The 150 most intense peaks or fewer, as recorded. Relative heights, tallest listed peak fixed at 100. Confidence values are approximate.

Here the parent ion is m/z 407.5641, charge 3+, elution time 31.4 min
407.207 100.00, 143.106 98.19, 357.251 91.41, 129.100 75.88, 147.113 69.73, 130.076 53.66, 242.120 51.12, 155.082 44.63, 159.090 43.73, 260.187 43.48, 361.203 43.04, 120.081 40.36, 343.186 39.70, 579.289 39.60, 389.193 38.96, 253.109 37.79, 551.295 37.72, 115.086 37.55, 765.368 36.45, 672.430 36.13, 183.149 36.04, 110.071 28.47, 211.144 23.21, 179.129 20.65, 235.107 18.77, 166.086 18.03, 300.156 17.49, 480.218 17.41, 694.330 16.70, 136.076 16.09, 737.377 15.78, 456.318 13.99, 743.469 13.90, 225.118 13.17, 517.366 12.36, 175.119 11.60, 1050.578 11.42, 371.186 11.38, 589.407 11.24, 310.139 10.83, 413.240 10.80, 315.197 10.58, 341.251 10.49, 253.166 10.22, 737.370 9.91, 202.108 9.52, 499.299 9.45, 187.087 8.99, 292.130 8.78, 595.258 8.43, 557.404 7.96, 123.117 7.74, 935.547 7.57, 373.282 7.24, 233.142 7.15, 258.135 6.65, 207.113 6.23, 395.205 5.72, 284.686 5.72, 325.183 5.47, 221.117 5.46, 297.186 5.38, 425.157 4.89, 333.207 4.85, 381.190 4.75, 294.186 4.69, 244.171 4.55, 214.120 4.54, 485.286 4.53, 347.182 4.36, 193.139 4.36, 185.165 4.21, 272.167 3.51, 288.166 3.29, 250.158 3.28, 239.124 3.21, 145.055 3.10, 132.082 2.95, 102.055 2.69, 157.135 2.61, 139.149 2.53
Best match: GIDHGVWVPLK
Match confidence: secure
Molecular formula: C58H89N15O14; Precursor mass error: -0.7 ppm; Intensity explained: 26%; Measured neutral mass: 1219.670 Da; Order not shown by the fragments: G1-I2, H4-G5, P9-L10
Ion assignments:
ion	m/z
y1+ +K	147.11
y3+ +PL	357.25
y3++	179.13
y4+ +V	456.32
y8+	935.55
y9+ +D	1050.58
b5+	480.22
b6+ +V	579.29
b7+ +W	765.37
a6+	551.30
a7+	737.38
H immonium	110.07
W immonium	159.09

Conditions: Proteins were digested with trypsin.